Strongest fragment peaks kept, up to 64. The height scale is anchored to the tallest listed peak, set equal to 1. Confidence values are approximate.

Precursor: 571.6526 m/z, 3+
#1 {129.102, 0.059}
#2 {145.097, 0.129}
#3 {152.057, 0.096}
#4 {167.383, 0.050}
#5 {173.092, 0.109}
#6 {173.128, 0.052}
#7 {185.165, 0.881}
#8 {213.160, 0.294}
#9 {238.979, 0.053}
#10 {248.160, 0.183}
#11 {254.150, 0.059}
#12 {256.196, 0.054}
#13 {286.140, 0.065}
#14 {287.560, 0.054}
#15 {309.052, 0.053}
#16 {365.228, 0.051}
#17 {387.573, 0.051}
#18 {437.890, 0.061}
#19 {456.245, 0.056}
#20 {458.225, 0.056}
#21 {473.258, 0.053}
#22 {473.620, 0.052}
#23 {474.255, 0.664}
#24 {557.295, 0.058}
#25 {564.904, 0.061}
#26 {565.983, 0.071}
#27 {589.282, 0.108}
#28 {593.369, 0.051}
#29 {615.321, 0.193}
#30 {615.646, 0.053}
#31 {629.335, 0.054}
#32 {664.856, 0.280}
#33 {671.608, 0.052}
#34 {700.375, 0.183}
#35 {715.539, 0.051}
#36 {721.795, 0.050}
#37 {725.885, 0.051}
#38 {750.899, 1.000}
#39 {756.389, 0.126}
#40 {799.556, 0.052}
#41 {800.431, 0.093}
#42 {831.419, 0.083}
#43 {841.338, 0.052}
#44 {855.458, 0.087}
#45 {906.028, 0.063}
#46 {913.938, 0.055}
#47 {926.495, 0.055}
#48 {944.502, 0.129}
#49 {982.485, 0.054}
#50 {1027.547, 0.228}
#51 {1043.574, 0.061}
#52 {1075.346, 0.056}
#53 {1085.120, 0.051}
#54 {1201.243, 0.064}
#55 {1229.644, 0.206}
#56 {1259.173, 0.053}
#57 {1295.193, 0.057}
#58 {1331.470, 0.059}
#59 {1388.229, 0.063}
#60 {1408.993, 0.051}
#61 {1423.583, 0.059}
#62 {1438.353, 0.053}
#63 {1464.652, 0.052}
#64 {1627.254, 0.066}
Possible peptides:
- LVTAVGEVINKDPETK (0.99)
Mods: none
Formula: C75H129N19O26
Explained intensity: 64%
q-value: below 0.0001
From protein: Alpha-1,4 glucan phosphorylase (PHOA, Q2VA40)
Position in protein: 662-677
Protein's organism: Chlamydomonas reinhardtii
Precursor neutral mass: 1711.936 Da
Assignments:
y1-H2O	129.102
int. TA-CO	145.097
int. TA	173.092
a2	185.165
b2	213.160
y2	248.160
y5-H2O++	286.140
y4-H2O	456.245
y4	474.255
y5	589.282
y11++	615.321
y12++	664.856
y13++	700.375
y14++	750.899
y15++	800.431
y7	831.419
y8-H2O	926.495
y8	944.502
y9	1043.574
y11	1229.644

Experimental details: The sample was sourced from Chlamydomonas reinhardtii. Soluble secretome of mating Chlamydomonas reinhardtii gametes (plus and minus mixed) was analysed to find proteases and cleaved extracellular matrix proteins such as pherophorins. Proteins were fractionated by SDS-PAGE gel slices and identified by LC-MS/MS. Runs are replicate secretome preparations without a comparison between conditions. Recorded for this sample: material: soluble secretome of mating gametes; extract: SDS-PAGE gel slice, tryptic digest. The proteins were cleaved with trypsin. Measurements were performed with Orbitrap Fusion as the instrument.